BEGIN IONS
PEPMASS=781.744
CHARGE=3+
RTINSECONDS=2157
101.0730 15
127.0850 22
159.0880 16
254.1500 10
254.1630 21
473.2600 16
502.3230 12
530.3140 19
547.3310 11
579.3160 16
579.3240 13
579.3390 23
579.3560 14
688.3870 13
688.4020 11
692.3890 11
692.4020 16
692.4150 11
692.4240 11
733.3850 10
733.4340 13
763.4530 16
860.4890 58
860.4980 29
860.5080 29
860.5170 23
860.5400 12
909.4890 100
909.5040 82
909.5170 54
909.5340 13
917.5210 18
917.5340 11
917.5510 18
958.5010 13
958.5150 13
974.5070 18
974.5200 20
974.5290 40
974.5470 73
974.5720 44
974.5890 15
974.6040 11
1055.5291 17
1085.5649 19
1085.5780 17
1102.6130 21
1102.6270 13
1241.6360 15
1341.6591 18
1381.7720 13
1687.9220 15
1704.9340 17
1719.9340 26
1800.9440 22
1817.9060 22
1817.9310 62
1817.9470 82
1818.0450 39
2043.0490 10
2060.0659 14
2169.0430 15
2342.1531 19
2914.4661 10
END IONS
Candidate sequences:
* GPQQDPRLYWQGGPALGRSFL 90%
Molecular formula: C107H159N31O29
Calculated monoisotopic mass: 2342.1920 Da
Intensity explained: 34%
Backbone bonds with an ion: 9 of 20
Protein: CD70 antigen (CD70, P32970)
Location: 66-86
Interpreted peaks:
m/z 579.3240: y5
m/z 692.4150: y6 +L
m/z 763.4530: y7 +A
m/z 860.4980: y8 +P
m/z 917.5210: y9 +G
m/z 974.5470: y10 +G
m/z 1102.6130: y11 +Q
m/z 1817.9470: y16
m/z 909.4890: y16++
m/z 1055.5291: b9
m/z 1241.6360: b10 +W
m/z 1085.5780: y11-NH3
m/z 1800.9440: y16-NH3
m/z 958.5010: y17-NH3++
m/z 2043.0490: y18-H2O
m/z 127.0850: a2
m/z 530.3140: PRLY internal
m/z 101.0730: immonium Q

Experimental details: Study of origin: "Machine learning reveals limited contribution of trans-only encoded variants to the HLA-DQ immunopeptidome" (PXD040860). Taxonomy: Homo sapiens. HLA-DQ-bound peptides were purified with an HLA-DQ-specific antibody from 16 HLA-homozygous B lymphoblastoid cell lines covering 14 frequent HLA-DQ molecules. The data were used to train and evaluate a peptide presentation predictor and to test whether trans-only HLA-DQ alpha/beta variants contribute to the HLA-DQ immunopeptidome. Each cell line's eluate was fractionated by reversed-phase HPLC, and each fraction was run separately. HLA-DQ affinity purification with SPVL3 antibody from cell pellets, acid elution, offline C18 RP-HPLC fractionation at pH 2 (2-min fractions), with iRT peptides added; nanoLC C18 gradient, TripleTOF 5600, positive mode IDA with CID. Experimental condition: run type: fraction series; strain: IHW09043; material: HLA-homozygous B lymphoblastoid cells; medium: RPMI with 15% fetal bovine serum and sodium pyruvate; extract: HLA-DQ-bound peptides (SPVL3 antibody affinity eluate); fraction: RP-HPLC fraction 25. These are peptides measured without any protease digest. Data were collected on TripleTOF 5600.